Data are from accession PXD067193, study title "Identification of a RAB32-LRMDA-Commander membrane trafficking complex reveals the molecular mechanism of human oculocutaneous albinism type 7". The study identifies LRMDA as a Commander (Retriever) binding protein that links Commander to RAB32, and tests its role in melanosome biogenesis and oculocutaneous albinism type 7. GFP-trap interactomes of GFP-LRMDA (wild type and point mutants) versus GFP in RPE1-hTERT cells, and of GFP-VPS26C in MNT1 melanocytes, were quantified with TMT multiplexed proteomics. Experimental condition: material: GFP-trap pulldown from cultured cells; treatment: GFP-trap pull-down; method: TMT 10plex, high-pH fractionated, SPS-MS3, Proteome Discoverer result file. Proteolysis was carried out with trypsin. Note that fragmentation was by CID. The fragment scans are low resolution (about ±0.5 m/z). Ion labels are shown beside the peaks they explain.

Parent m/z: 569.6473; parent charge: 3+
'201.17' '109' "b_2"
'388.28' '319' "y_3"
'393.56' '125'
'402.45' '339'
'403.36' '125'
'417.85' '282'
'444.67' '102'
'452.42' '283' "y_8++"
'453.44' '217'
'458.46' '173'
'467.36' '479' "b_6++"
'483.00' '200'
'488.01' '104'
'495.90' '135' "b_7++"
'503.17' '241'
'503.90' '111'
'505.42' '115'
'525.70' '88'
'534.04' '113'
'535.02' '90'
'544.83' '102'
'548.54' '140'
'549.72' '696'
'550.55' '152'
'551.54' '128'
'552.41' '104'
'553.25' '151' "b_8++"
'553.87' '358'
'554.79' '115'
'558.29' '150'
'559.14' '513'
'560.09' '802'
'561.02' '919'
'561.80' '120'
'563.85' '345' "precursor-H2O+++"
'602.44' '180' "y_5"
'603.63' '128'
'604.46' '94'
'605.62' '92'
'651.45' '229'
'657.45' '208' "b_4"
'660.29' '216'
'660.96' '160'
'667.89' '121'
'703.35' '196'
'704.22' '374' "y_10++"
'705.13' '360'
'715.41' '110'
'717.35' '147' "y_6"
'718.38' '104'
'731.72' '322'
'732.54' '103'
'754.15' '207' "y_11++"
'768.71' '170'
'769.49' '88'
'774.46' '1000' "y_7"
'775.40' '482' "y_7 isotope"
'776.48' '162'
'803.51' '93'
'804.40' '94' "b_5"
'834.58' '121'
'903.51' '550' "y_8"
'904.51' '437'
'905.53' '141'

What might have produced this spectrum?
AEVK[+229.1629]FEGDTLVNR [99%]

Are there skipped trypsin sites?
missed=1; after K4.

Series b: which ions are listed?
b2, b4, b5, b6, b7 and b8.